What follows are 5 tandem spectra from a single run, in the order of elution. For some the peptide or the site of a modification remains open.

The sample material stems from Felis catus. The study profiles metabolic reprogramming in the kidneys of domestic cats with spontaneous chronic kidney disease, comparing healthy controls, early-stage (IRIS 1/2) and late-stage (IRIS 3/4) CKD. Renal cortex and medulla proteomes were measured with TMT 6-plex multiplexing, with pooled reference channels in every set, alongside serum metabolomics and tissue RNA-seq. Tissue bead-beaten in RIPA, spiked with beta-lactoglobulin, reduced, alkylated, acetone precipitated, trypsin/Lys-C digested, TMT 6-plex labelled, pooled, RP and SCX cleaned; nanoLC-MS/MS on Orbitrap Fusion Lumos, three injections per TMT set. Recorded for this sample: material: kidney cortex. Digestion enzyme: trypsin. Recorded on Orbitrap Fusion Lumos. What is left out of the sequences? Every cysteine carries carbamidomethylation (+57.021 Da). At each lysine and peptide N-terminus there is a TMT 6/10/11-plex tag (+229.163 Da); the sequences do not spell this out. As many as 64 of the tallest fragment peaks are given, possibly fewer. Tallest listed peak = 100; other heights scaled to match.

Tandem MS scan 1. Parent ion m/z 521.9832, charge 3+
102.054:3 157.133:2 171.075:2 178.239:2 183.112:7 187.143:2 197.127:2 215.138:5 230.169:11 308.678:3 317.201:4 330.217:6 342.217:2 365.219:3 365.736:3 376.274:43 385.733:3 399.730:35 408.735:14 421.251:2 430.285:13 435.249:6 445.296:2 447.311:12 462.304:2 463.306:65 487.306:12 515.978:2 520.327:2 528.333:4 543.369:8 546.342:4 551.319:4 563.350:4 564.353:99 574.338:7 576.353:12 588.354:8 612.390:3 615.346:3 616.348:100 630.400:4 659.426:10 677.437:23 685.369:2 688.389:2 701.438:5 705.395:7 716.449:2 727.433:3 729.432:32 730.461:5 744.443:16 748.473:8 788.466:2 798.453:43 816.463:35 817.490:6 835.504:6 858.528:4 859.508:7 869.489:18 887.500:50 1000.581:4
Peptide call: unknown

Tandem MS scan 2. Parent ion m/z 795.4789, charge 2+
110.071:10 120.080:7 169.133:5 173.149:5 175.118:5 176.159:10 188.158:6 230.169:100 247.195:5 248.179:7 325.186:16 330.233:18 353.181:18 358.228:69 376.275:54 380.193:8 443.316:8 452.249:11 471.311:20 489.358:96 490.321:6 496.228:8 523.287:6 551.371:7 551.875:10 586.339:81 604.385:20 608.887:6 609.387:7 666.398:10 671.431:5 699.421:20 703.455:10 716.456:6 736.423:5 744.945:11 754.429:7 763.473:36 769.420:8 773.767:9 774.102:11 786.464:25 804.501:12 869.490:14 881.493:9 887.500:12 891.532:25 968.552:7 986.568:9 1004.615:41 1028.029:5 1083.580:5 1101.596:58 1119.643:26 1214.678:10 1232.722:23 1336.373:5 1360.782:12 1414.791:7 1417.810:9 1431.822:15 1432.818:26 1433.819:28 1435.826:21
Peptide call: QLGETLTELK [0.35]; else none of these [0.65]
Ions assigned: {"376.275": "y1", "489.358": "y2", "1119.643": "y8", "1232.722": "y9", "358.228": "b1", "471.311": "b2", "1101.596": "b8", "1214.678": "b9", "1083.580": "b8-H2O", "330.233": "a1", "443.316": "a2", "230.169": "whole tag"}

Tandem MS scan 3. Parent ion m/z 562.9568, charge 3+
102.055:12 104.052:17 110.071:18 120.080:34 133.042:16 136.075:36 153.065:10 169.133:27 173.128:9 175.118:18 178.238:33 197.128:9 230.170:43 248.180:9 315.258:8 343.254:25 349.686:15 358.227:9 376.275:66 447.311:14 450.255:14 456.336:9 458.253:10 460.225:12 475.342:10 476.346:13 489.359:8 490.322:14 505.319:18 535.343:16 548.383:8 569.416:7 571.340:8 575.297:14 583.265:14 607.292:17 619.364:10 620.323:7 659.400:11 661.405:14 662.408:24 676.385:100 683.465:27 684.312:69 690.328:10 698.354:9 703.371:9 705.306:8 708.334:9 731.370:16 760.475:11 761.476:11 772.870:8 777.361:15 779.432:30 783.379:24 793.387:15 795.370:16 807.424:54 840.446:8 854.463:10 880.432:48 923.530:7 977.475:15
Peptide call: no confident match

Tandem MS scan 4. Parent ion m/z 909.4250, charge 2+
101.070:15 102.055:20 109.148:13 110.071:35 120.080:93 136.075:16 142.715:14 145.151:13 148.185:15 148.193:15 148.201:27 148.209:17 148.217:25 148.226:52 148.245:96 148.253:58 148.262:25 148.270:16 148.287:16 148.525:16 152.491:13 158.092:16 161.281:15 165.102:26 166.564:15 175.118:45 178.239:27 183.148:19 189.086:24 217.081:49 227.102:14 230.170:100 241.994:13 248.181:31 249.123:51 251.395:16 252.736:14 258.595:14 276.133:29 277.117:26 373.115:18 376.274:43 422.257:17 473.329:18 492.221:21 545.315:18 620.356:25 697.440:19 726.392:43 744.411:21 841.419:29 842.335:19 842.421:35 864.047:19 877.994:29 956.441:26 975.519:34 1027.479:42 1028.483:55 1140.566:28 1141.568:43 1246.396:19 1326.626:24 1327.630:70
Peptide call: no confident match

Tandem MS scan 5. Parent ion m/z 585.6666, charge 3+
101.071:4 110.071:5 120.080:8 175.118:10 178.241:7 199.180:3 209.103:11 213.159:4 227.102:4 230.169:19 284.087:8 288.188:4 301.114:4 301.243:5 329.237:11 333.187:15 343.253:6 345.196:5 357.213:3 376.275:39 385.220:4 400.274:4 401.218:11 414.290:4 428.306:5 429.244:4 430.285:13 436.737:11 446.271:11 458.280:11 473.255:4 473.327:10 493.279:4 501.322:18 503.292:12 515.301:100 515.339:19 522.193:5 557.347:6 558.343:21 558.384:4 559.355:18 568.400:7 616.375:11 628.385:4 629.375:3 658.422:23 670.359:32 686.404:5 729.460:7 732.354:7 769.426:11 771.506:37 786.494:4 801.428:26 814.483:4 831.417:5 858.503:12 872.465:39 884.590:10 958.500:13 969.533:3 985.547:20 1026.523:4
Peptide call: DLPDVQELITQVR [0.99]
PTMs: only the fixed ones; Formula: C74[13C]4H132N19[15N]O25; Calculated monoisotopic mass: 1753.9777 Da; Precursor error: +0.2 ppm
Ions assigned: {"175.118": "y1", "503.292": "y4", "616.375": "y5", "729.460": "y6", "858.503": "y7", "345.196": "b1", "458.280": "b2", "670.359": "b4", "769.426": "b5", "1026.523": "b7", "385.220": "y3-NH3", "969.533": "y8-NH3", "430.285": "a2", "101.071": "imm(Q)", "230.169": "whole tag"}
Probably co-isolated: TVAGQDAIIVLLGTR (3+, m/z 586.02): y3 333.187, y4 446.271, b3 501.322, b4 558.343, y5 559.355, y6 658.422, b5 686.404, y7 771.506, b6 801.428, b7 872.465, y8 884.590, b8 985.547